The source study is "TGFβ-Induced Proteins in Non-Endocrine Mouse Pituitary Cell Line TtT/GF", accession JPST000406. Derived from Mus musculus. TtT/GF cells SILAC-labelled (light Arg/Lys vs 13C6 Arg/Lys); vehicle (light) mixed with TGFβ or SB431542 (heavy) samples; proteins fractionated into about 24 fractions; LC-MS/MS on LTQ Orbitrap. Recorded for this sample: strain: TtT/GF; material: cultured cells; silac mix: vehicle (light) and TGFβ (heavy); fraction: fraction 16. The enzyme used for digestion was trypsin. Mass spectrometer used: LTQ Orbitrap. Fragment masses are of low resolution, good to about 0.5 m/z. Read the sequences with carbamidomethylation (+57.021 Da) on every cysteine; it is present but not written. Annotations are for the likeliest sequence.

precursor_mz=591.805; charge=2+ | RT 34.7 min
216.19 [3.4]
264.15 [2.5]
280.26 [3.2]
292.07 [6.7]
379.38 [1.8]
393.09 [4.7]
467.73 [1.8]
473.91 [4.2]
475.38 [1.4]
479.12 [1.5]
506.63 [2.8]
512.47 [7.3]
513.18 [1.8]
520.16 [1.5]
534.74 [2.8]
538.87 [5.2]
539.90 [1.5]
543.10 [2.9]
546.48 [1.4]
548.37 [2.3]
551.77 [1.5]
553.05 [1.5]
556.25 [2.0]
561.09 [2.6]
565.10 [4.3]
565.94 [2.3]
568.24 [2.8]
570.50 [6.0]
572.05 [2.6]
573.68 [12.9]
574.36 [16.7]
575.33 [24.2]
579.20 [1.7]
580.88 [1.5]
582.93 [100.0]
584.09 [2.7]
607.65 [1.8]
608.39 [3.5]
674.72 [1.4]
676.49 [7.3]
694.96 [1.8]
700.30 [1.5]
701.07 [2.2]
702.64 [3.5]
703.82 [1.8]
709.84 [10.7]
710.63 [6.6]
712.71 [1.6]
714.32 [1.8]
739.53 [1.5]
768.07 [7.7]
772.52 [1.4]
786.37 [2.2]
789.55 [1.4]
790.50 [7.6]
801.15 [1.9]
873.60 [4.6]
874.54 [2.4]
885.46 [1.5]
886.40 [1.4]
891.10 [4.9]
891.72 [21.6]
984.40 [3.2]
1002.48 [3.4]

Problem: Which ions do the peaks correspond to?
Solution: 280.26 y2, 575.33 y5, 676.49 y6, 790.50 y7, 891.72 y8, 292.07 b2, 393.09 b3, 1002.48 b9, 873.60 y8-H2O, 786.37 b7-H2O, 984.40 b9-H2O, 264.15 a2, 582.93 precursor-H2O(2+)

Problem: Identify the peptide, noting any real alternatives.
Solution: CMTNTPVVVR[+6.0201]
Est. probability: 0.99